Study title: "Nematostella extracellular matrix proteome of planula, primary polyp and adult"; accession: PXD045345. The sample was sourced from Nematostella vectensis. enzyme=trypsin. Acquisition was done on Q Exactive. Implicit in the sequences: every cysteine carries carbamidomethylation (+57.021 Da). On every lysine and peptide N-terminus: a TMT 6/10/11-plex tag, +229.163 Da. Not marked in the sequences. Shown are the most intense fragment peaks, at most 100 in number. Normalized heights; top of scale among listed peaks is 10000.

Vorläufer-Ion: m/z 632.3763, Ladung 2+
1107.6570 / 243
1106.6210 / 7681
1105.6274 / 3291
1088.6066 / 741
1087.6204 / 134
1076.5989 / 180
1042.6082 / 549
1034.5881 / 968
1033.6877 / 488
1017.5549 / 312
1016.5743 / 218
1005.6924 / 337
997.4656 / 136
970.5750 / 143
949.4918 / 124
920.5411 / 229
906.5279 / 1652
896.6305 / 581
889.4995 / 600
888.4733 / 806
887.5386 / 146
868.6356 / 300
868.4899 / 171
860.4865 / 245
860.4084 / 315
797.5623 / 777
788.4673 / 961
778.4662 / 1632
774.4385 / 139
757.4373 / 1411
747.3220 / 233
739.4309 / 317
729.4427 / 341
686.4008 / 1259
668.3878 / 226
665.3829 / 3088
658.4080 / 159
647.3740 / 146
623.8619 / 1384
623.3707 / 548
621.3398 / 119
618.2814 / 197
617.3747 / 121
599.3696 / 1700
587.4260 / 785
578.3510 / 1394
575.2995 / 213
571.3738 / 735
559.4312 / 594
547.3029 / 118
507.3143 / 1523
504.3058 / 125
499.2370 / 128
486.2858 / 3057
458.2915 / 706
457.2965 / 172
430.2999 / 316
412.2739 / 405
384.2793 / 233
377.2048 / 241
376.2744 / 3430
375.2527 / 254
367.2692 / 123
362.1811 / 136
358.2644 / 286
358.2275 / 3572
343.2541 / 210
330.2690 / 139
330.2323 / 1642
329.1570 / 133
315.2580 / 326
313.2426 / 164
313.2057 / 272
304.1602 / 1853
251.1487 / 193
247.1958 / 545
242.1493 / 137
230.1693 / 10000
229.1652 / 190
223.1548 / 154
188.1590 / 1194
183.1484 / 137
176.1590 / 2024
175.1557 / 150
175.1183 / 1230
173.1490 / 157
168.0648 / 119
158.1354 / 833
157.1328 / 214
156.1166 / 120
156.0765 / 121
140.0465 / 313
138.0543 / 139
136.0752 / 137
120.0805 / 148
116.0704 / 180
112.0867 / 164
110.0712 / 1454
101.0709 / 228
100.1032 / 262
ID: QQLSAMK, weak or QQSLAMK, very weak
These differ by one swap of neighbours.
Measured neutral mass: 1262.738 Da
Ions assigned for the leading candidate: 230.1693 cleaved tag, 358.2275 b1, 376.2744 y1, 665.3829 y4, 486.2858 b2, 599.3696 b3, 906.5279 y6, 330.2323 a1, 778.4662 y5, 507.3143 y2, 757.4373 b5, 578.3510 y3, 623.8619 prec-NH3^2, 686.4008 b4, 888.4733 b6, 571.3738 a3, 458.2915 a2, 889.4995 y6-NH3, 623.3707 prec-H2O^2, 729.4427 a5, 739.4309 b5-H2O, 358.2644 y1-H2O, 860.4865 a6, 101.0709 imm. Q, 668.3878 b4-H2O, 658.4080 a4, 647.3740 y4-H2O